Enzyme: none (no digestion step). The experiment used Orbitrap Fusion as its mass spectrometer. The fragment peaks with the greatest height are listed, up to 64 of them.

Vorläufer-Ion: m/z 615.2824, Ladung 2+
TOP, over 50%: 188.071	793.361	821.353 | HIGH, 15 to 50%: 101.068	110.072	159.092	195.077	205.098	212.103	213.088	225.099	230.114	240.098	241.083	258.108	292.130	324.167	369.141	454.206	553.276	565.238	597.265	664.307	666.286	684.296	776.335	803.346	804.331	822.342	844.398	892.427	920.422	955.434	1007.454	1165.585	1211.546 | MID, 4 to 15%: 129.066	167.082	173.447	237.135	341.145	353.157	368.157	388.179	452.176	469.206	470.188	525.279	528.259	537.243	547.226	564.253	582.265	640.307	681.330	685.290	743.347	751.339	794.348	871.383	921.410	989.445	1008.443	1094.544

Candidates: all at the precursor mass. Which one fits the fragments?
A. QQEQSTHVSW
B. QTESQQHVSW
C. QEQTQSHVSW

Selected: C, QEQTQSHVSW.

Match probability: 99%
Fragment matches:
110.07,imm. H
159.09,imm. W
205.10,y1
225.10,internal SH
230.11,a2
237.14,internal HV
240.10,b2-18
241.08,b2-17
258.11,b2
292.13,y2
324.17,internal SHV
353.16,internal QSH
368.16,b3-18
369.14,b3-17
454.21,internal TQSH
469.21,b4-18
470.19,b4-17
528.26,y4
597.27,b5-18
684.30,b6-18
743.35,y6
821.35,b7-18
822.34,b7-17
844.40,y7
920.42,b8-18
921.41,b8-17
955.43,y8-17
1007.45,b9-18
1008.44,b9-17